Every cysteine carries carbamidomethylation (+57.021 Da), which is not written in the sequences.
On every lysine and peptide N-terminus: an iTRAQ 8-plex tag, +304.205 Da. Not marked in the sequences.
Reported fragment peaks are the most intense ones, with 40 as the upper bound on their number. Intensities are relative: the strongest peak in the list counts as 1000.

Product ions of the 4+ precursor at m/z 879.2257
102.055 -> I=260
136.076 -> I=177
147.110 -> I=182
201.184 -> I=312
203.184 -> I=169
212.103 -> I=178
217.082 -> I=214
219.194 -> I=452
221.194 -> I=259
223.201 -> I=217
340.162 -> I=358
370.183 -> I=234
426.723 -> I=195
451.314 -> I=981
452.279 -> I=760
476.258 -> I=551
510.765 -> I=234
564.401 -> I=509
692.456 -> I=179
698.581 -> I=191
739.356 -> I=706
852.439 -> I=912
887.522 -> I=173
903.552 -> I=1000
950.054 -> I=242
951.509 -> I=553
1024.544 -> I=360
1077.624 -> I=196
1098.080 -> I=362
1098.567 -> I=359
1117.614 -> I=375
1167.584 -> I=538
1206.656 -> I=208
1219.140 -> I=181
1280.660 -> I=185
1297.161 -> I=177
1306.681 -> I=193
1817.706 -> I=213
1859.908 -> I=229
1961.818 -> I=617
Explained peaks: y5+ (903.552), y1+ (451.314), b5+ (852.439), y5++ (452.279), b4+ (739.356), b6+ (951.509), b8+ (1167.584), y2+ (564.401), y14++ (1117.614), b14++ (1098.080), b13++ (1024.544), b14++ 13C (1098.567), int PNQ (340.162), imm(E) (102.055), y11++ (950.054), int TD (217.082), y8+ (1206.656), y7+ (1077.624), b9+ (1280.660), b16++ (1219.140), y3+ (692.456), int PN (212.103), imm(Y) (136.076), b18-H2O++ (1297.161), b6-CH4SO+ (887.522)
Potential peptides:
1. AM[Oxidation]TDLVSELGYDKFLESSPNQLK, 0.99
Modified residues: oxidation on M2 | Molecular formula: C135[13C]21H253N36[15N]3O49S | Mass error: -2.9 ppm | Share of listed intensity explained: 70% | Backbone bonds with an ion: 14 of 22 | Measured neutral mass: 3512.874 Da | Order not fixed by the main ion series: A1-D4, S7-E8, G10-D12, P19-N20

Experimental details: Material from Phaeodactylum tricornutum was analysed. Recorded for this sample: material: cells; fraction: fraction 2. The spectra were recorded on LTQ Orbitrap Velos.